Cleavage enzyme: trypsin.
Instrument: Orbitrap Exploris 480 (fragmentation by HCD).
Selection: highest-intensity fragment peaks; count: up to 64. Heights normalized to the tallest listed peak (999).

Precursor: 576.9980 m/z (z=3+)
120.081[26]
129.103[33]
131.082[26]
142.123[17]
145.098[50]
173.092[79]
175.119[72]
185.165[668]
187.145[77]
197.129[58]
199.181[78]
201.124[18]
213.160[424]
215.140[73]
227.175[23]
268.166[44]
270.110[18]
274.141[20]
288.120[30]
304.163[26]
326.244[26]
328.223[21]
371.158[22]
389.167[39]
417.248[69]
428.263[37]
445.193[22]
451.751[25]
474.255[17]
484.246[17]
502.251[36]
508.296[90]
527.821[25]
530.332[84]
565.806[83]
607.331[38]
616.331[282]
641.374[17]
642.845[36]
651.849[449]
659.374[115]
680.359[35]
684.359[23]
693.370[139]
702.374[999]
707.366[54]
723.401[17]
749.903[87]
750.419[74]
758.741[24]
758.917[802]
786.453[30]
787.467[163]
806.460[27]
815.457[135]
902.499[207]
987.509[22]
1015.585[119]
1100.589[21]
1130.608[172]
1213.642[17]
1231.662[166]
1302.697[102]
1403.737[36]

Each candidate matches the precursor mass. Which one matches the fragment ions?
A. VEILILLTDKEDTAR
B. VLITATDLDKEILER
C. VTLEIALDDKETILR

VLITATDLDKEILER, listed as B. b and y ions matched: 2 for A, 22 for B and 3 for C.

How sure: 0.99
Ion assignments: 702.374 is y12(2+) | 758.917 is y13(2+) | 185.165 is a2 | 651.849 is y11(2+) | 213.160 is b2 | 616.331 is y10(2+) | 902.499 is y7 | 1130.608 is y9 | 1231.662 is y10 | 787.467 is y6 | 693.370 is y12-18(2+) | 815.457 is y14(2+) | 1015.585 is y8 | 659.374 is y5 | 1302.697 is y11 | 508.296 is y8(2+) | 749.903 is y13-18(2+) | 530.332 is y4 | 565.806 is y9(2+) | 173.092 is internal TA | 199.181 is internal LI-28 | 187.145 is internal IT-28 | 215.140 is internal IT | 175.119 is y1 | 417.248 is y3 | 197.129 is internal IT-18 | 145.098 is internal TA-28 | 389.167 is internal TATD | 607.331 is y10-18(2+) | 1403.737 is y12 | 642.845 is y11-18(2+) | 288.120 is internal ATD | 806.460 is y14-18(2+) | 326.244 is b3 | 304.163 is y2 | 451.751 is y7(2+) | 227.175 is internal LI | 445.193 is internal TDLD | 328.223 is internal LIT | 274.141 is internal TAT | 270.110 is internal ATD-18 | 1213.642 is y10-18